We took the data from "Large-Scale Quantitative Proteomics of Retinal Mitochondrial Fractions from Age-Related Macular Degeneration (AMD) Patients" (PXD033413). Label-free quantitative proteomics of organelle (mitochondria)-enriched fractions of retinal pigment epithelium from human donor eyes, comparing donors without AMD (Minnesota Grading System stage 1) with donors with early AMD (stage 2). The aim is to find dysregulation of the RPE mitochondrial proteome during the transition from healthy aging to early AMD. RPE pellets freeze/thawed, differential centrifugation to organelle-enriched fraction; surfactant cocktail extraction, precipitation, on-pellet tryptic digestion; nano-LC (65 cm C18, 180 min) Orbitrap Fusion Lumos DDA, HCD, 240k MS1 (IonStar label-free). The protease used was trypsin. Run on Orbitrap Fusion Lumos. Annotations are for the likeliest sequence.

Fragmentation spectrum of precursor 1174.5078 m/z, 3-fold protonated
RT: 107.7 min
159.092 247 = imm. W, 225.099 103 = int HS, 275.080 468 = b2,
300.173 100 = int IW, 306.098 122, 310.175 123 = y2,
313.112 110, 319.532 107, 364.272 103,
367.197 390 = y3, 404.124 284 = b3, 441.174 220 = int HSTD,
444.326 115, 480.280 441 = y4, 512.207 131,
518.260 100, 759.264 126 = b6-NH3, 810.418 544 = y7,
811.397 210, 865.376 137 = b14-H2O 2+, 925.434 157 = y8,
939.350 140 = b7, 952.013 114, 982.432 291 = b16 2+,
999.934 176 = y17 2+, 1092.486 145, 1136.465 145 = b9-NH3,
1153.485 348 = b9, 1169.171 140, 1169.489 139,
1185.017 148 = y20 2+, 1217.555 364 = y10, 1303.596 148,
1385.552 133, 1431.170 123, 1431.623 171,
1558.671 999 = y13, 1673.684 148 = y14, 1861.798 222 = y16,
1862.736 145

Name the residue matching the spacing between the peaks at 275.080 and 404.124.
Gap of 129.044 observed, consistent with residue mass 129.043 for glutamate (E).

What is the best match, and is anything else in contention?
NC[Carbamidomethyl]EEKDYTIWLAHSTDPEDYEDGC[Carbamidomethyl]ILGYK
Reliability: very strong, 99%

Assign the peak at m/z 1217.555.
m/z 1217.555 is labelled y10, which refers to the last 10 residues (YEDGCILGYK), charge 1+.

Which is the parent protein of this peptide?
Sortilin (SORT1, Q99523), residues 611 to 639.

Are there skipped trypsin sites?
Yes, 1; the enzyme did not cut after K5.

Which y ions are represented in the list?
y2, y3, y4, y7, y8, y10, y13, y14, y16, y17 and y20.